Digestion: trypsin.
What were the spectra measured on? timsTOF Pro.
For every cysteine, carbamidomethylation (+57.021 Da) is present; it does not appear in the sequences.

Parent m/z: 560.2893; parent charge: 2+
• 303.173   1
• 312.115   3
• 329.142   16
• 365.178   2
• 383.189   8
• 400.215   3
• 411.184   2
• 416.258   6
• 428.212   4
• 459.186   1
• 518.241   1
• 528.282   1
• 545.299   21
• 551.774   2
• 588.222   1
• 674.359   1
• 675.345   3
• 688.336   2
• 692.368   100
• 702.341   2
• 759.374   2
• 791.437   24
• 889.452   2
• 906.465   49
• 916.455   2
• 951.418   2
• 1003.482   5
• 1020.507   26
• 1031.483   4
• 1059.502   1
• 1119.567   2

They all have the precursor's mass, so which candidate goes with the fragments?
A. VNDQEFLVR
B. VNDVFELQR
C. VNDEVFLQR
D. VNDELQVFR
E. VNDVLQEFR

Option B: VNDVFELQR. The b and y ion matches total 4 for A, 9 for B, 6 for C, 4 for D and 6 for E.

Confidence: 99%
Peak labels:
mz,ion
303.17,y2
312.12,b3-17
329.14,b3
400.22,a4
411.18,b4-17
416.26,y3
428.21,b4
528.28,y4-17
545.30,y4
551.77,p-17^2
674.36,y5-18
675.35,y5-17
692.37,y5
791.44,y6
906.47,y7
1003.48,y8-17
1020.51,y8
1119.57,p